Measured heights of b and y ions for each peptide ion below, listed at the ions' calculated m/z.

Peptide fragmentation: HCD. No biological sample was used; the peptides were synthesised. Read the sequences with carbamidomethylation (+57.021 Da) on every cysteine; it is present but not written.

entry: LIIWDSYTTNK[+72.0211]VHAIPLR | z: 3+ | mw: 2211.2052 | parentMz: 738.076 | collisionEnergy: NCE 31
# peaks
(175.119, 42) y1
(227.175, 100) b2
(340.259, 2) b3
(385.256, 67) y3
(503.314, 16) y8(2+)
(526.339, 16) b4
(569.377, 8) y5
(641.366, 4) b5
(661.383, 13) y11(2+)
(706.436, 30) y6
(728.398, 11) b6
(742.915, 4) y12(2+)
(786.431, 40) y13(2+)
(805.504, 31) y7
(843.944, 25) y14(2+)
(891.461, 6) b7
(936.984, 26) y15(2+)
(993.526, 21) y16(2+)
(1005.620, 3) y8
(1050.068, 8) y17(2+)
(1119.663, 4) y9
(1220.711, 7) y10
(1321.759, 6) y11
(1686.881, 18) y14

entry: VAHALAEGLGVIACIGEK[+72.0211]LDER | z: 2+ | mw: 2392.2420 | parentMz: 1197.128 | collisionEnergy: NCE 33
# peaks
(171.113, 2) b2
(175.119, 26) y1
(304.162, 79) y2
(308.172, 100) b3
(379.209, 89) b4
(419.188, 9) y3
(492.293, 56) b5
(532.273, 6) y4
(563.330, 43) b6
(692.373, 32) b7
(732.389, 21) y5
(749.394, 35) b8
(861.431, 4) y6
(862.478, 19) b9
(918.453, 24) y7
(919.500, 21) b10
(1018.568, 19) b11
(1031.537, 10) y8
(1131.652, 7) b12
(1202.689, 4) b13
(1474.757, 4) y12
(1531.778, 15) y13
(1701.884, 13) y15

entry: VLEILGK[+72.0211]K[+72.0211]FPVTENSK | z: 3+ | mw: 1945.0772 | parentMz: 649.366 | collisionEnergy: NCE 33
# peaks
(147.113, 21) y1
(213.160, 23) b2
(342.202, 33) b3
(348.188, 13) y3
(387.703, 15) y7(2+)
(477.230, 8) y4
(578.278, 33) y5
(774.399, 100) y7
(825.508, 9) b7
(921.468, 30) y8

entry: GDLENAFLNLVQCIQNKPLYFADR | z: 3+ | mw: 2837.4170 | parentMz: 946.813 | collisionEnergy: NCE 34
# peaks
(173.056, 5) b2
(175.119, 28) y1
(286.140, 18) b3
(290.146, 4) y2
(361.183, 15) y3
(415.182, 6) b4
(508.251, 19) y4
(600.262, 13) b6
(626.328, 3) y10(2+)
(671.315, 14) y5
(682.870, 3) y11(2+)
(747.331, 3) b7
(762.885, 9) y12(2+)
(784.399, 6) y6
(826.914, 10) y13(2+)
(876.448, 18) y14(2+)
(881.452, 100) y7
(932.991, 13) y15(2+)
(990.012, 19) y16(2+)
(1009.547, 15) y8
(1046.554, 21) y17(2+)
(1120.088, 17) y18(2+)
(1123.589, 23) y9
(1155.607, 7) y19(2+)
(1212.628, 8) y20(2+)
(1251.648, 34) y10
(1364.732, 19) y11
(1524.763, 25) y12
(1652.821, 25) y13
(1751.890, 12) y14

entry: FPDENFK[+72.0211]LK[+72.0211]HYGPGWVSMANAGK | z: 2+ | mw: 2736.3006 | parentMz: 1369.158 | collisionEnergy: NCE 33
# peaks
(147.113, 37) y1
(204.134, 60) y2
(275.171, 82) y3
(360.155, 19) b3
(389.214, 76) y4
(460.251, 78) y5
(591.292, 60) y6
(603.241, 80) b5
(678.324, 100) y7
(777.392, 68) y8
(950.425, 27) b7
(1117.546, 50) y11
(1174.567, 60) y12
(1337.631, 44) y13
(1474.690, 51) y14
(1620.769, 43) b12

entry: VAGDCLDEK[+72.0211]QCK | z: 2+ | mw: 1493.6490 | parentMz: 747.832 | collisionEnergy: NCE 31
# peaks
(147.113, 100) y1
(171.113, 97) b2
(228.134, 43) b3
(307.143, 2) y2
(343.161, 36) b4
(435.202, 2) y3
(594.764, 15) b10(2+)
(616.276, 4) b6
(634.268, 6) y9(2+)
(764.361, 1) y5
(860.345, 5) b8
(879.388, 33) y6
(1267.529, 17) y9
(1324.551, 3) y10

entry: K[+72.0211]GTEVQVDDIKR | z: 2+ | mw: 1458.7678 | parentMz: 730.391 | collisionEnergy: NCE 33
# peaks
(175.119, 60) y1
(258.145, 40) b2
(303.214, 13) y2
(359.193, 44) b3
(416.298, 25) y3
(486.777, 2) y8(2+)
(488.235, 22) b4
(531.325, 29) y4
(587.304, 12) b5
(601.822, 6) y10(2+)
(630.333, 5) y11(2+)
(646.352, 39) y5
(715.362, 5) b6
(745.420, 50) y6
(873.479, 100) y7
(972.547, 70) y8
(1101.590, 40) y9
(1202.638, 36) y10
(1259.659, 53) y11

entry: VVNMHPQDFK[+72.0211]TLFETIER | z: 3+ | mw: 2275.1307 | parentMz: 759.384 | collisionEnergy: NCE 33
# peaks
(175.119, 35) y1
(199.144, 12) b2
(304.162, 5) y2
(313.187, 10) b3
(417.246, 10) y3
(461.216, 2) b8(2+)
(518.293, 36) y4
(581.286, 21) b5
(647.336, 37) y5
(685.332, 6) b11(2+)
(794.404, 100) y6
(806.398, 4) b7
(848.433, 5) y13(2+)
(907.488, 44) y7
(921.425, 18) b8
(1008.536, 67) y8
(1039.504, 6) y16(2+)
(1068.493, 27) b9
(1208.652, 10) y9
(1268.609, 8) b10
(1355.721, 3) y10
(1369.657, 9) b11
(1695.859, 11) y13

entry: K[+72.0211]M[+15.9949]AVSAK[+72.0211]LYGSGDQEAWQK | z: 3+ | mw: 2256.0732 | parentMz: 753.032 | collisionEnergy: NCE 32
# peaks
(147.113, 85) y1
(275.171, 31) y2
(348.159, 24) b2
(395.198, 36) y6(2+)
(419.196, 27) b3
(438.728, 49) b7(2+)
(461.251, 44) y3
(518.264, 61) b4
(532.288, 57) y4
(553.249, 1) y10(2+)
(576.802, 14) b9(2+)
(605.296, 13) b5
(605.313, 2) b10(2+)
(661.330, 21) y5
(676.333, 44) b6
(677.340, 14) b12(2+)
(691.323, 1) y12(2+)
(789.389, 19) y6
(863.404, 17) b15(2+)
(876.450, 100) b7
(961.437, 34) y8
(989.534, 36) b8
(1048.469, 38) y9
(1105.491, 90) y10
(1209.618, 8) b10
(1268.554, 75) y11
(1296.650, 6) b11
(1381.638, 2) y12

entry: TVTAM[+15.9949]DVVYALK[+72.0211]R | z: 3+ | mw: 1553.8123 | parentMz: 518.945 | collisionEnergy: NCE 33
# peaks
(175.119, 15) y1
(201.123, 14) b2
(244.663, 2) y3(2+)
(280.182, 2) y4(2+)
(302.171, 2) b3
(361.713, 6) y5(2+)
(373.208, 3) b4
(375.235, 13) y2
(488.319, 36) y3
(520.244, 2) b5
(559.356, 60) y4
(635.271, 17) b6
(722.420, 100) y5
(734.339, 6) b7
(821.488, 39) y6
(833.407, 2) b8
(920.556, 3) y7
(1035.583, 6) y8
(1182.619, 1) y9

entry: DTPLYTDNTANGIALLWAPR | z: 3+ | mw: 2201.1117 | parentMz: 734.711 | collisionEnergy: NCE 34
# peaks
(175.119, 16) y1
(217.082, 13) b2
(272.172, 27) y2
(314.135, 8) b3
(321.690, 1) y5(2+)
(343.209, 34) y3
(427.219, 9) b4
(529.288, 92) y4
(590.282, 11) b5
(642.372, 53) y5
(691.330, 2) b6
(755.456, 40) y6
(756.402, 2) y14(2+)
(806.357, 1) b7
(826.493, 100) y7
(939.577, 8) y8
(996.599, 16) y9
(1021.447, 4) b9
(1092.484, 1) b10
(1110.642, 23) y10
(1181.679, 6) y11
(1263.549, 11) b12
(1282.727, 2) y12
(1396.770, 2) y13
(1511.797, 1) y14
(1612.844, 2) y15

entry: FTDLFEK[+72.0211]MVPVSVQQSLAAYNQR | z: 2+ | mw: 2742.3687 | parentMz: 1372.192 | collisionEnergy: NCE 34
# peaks
(175.119, 3) y1
(249.123, 2) b2
(303.178, 2) y2
(364.150, 7) b3
(417.220, 5) y3
(477.234, 14) b4
(580.284, 7) y4
(624.303, 4) b5
(651.321, 8) y5
(722.358, 8) y6
(753.345, 2) b6
(835.442, 3) y7
(922.474, 6) y8
(953.461, 6) b7
(1050.533, 4) y9
(1084.502, 3) b8
(1178.591, 10) y10
(1183.570, 1) b9
(1277.660, 5) y11
(1364.692, 13) y12
(1463.760, 2) y13
(1560.813, 100) y14
(1659.881, 14) y15
(1790.922, 7) y16
(1991.038, 2) y17

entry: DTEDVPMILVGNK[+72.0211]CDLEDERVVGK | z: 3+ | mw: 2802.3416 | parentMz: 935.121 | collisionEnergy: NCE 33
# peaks
(147.113, 6) y1
(204.134, 10) y2
(217.082, 59) b2
(303.203, 8) y3
(346.124, 25) b3
(461.151, 100) b4
(558.372, 7) y5
(560.220, 17) b5
(687.415, 34) y6
(802.442, 19) y7
(931.484, 11) y8
(1044.568, 17) y9
(1159.595, 10) y10
(1690.807, 12) y14

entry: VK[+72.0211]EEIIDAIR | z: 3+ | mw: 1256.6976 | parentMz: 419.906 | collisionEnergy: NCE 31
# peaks
(144.605, 1) y2(2+)
(175.119, 26) y1
(180.124, 1) y3(2+)
(237.637, 1) y4(2+)
(279.642, 2) b4(2+)
(288.203, 14) y2
(294.179, 26) y5(2+)
(336.184, 2) b5(2+)
(359.240, 37) y3
(392.726, 1) b6(2+)
(429.234, 4) b3
(450.240, 1) b7(2+)
(474.267, 100) y4
(558.277, 13) b4
(579.822, 5) y9(2+)
(587.351, 22) y5
(671.361, 19) b5
(700.435, 2) y6
(784.445, 1) b6
(829.478, 2) y7
(899.472, 1) b7